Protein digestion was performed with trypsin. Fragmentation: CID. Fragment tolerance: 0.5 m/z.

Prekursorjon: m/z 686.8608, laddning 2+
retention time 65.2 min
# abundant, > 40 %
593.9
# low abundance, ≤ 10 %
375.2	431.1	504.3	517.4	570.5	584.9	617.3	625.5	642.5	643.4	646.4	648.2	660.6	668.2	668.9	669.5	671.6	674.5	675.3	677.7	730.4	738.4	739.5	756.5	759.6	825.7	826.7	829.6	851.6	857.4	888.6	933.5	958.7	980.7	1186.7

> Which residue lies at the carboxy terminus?
Arginine, symbol R.

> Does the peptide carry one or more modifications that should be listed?
No, there is none to report.

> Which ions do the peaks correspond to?
375.2: y3+, 504.3: y4+, 617.3: y5+, 730.4: y6+, 958.7: y8+, 1186.7: y10+, 593.9: y10++, 756.5: b7+, 584.9: y10-H2O++, 738.4: b7-H2O+, 851.6: b8-H2O+, 739.5: b7-H2O+ M+1

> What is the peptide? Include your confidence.
1. SVPMEVLIEEAR [99%]

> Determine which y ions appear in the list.
y3, y4, y5, y6, y8 and y10.

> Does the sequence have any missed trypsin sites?
Missed sites: 0.

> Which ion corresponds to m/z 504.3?
The peak at m/z 504.3 is assigned to y4+, which represents the last 4 residues (EEAR), charge 1+.

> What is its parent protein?
Ribosomal protein uS12 methylthiotransferase RimO (rimO, A0A1M5X3B0, Butyrivibrio fibrisolvens), residues 171 to 182.